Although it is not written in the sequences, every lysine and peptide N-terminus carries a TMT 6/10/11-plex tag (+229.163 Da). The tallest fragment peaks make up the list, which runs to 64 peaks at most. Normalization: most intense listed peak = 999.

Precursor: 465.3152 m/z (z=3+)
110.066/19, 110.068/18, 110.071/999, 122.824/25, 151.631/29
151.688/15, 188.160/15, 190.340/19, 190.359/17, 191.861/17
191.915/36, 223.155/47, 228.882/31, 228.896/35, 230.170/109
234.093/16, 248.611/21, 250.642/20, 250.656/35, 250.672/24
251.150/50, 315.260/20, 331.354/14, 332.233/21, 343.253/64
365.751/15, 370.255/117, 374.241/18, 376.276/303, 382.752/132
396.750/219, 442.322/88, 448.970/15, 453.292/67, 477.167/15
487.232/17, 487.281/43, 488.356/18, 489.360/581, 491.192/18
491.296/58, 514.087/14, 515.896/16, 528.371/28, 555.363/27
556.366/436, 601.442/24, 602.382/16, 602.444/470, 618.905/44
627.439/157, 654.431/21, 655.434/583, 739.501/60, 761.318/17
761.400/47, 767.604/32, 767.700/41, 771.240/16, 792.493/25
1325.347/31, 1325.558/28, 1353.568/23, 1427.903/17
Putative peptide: IVNVHLIK, 99%
Modifications: only the fixed ones | Formula: C60[13C]8H118N14[15N]2O14 | Calculated mass: 1392.9223 Da | Precursor mass error: +1.1 ppm | Observed mass: 1392.924 Da | Order not shown by the fragments: none
What each peak is: 376.276 y1+ | 489.360 y2+ | 602.444 y3+ | 739.501 y4+ | 370.255 y4++ | 343.253 b1+ | 442.322 b2+ | 556.366 b3+ | 655.434 b4+ | 792.493 b5+ | 396.750 b5++ | 453.292 b6++ | 315.260 a1+ | 528.371 a3+ | 627.439 a4+ | 223.155 int(HL-CO) | 251.150 int(HL) | 110.071 imm H | 230.170 whole tag

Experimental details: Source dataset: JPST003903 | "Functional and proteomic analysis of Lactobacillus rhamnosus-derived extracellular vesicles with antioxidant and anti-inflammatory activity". The sample originates from Lacticaseibacillus rhamnosus. Vesicles lysed in 8 M urea, reduced with DTT, alkylated with iodoacetamide, trypsin digested, C18 desalted, TMT 6-plex labelled and pooled; nano-LC on PepMap C18 50 cm, 180 min gradient, Orbitrap Exploris 480. Sample conditions: strain: BS-Pro-8 (KCTC 15876BP); material: bacterial vesicles (extracellular vesicles and cell-derived vesicles, pooled); method: TMT 6-plex, nano-LC C18, Orbitrap Exploris 480; tmt channels: extracellular vesicles and cell-derived vesicles. Proteins were cut into peptides with trypsin. The spectra were recorded with HCD fragmentation.